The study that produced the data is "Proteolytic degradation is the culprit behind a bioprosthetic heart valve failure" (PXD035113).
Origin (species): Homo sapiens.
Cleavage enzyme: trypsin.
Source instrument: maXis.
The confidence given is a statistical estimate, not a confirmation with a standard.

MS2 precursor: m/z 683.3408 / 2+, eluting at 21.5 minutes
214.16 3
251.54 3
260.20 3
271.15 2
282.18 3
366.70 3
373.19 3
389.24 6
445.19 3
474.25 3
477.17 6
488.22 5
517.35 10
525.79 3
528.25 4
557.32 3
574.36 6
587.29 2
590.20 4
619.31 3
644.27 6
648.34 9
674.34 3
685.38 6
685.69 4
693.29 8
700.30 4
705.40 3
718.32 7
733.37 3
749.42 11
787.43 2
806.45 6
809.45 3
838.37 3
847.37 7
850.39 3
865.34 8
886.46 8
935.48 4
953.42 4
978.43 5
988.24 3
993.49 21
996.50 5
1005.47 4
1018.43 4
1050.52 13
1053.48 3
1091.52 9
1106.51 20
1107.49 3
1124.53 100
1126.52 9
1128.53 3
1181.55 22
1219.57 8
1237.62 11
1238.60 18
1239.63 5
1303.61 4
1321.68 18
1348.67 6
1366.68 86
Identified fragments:
| m/z | ion |
|---|---|
| 260.20 | y2 |
| 366.70 | y6-17(2+) |
| 373.19 | b3 |
| 389.24 | y3 |
| 477.17 | int(MDET) |
| 488.22 | b4 |
| 619.31 | y10(2+) |
| 674.34 | parent-18(2+) |
| 700.30 | b6-18 |
| 718.32 | b6 |
| 749.42 | y6 |
| 993.49 | y8 |
| 1106.51 | y9-18 |
| 1107.49 | y9-17 |
| 1124.53 | y9 |
| 1219.57 | b10 |
| 1237.62 | y10 |
Possible sequences: {"[+57.0215]-ALMDETMKELK": "medium, 80%"}
Observed mass: 1364.667 Da